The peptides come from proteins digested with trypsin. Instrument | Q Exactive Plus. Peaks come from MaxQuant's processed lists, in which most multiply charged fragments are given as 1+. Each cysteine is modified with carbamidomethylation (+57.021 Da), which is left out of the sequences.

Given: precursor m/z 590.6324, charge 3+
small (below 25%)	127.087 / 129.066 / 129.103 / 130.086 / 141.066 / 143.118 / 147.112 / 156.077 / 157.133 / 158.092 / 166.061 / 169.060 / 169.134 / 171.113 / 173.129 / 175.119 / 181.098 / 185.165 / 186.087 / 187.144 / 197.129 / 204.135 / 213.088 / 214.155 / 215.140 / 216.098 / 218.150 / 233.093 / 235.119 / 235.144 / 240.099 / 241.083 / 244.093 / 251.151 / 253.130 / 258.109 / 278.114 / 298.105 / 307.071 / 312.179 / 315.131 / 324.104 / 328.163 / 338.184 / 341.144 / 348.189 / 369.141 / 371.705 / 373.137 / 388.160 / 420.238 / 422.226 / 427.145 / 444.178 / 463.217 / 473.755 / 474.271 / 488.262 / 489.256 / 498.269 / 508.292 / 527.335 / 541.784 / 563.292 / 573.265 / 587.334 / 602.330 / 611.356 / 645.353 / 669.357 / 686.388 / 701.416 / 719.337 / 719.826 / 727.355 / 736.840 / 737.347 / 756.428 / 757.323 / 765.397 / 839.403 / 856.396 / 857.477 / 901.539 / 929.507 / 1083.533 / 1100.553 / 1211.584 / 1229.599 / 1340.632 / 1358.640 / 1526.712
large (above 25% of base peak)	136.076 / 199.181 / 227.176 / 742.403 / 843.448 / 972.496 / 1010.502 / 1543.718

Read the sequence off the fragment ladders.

Precursor m/z 590.6324, charge 3+, neutral mass 1768.875 Da.

y ladder from the C-terminus, baseline water + proton = 19.018:
y1 175.119: +156.101 = R
y2 338.184: +163.065 = Y
y4 508.292: +170.108 = a gap (could be A + V, or G + L/I, in either order)
y5 645.353: +137.061 = H
y6 742.403: +97.050 = P
y7 843.448: +101.045 = T
y8 972.496: +129.048 = E
y9 1100.553: +128.057 = Q
y10 1229.599: +129.046 = E
y11 1358.640: +129.041 = E
y13 1543.718: +185.078 = a gap (could be A + N, or G + Q, in either order)
Between the last y ion and the whole peptide (MH+): 226.16 = tentatively L/I + L/I

The steps fix <226.16><185.078>EEQETPH<170.108>YR, where a mass stands for residues that they leave open.

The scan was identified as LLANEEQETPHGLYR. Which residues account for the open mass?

226.16: LL, 226.168 by calculation
185.078: AN, 185.080 by calculation
170.108: GL, 170.106 by calculation
The whole peptide comes to 1768.874 Da, against 1768.875 measured.

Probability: 99%
Labelled peaks:
742.403 → y6
199.181 → a2
136.076 → imm Y
227.176 → b2
972.496 → y8
843.448 → y7
1543.718 → y13
175.119 → y1
1100.553 → y9
508.292 → y4
1083.533 → y9-17
1229.599 → y10
1211.584 → y10-18
186.087 → int. AN
645.353 → y5
258.109 → int. EQ
1358.640 → y11
315.131 → int. ANE
338.184 → y2
235.119 → int. PH
143.118 → int. GL-28
244.093 → int. NE
1526.712 → y13-17
1340.632 → y11-18
737.347 → y12(2+) 13C
371.705 → y6(2+)
240.099 → int. EQ-18
373.137 → int. NEE
736.840 → y12(2+)
171.113 → int. GL
216.098 → int. NE-28
422.226 → y7(2+)
158.092 → y1-17
444.178 → int. ANEE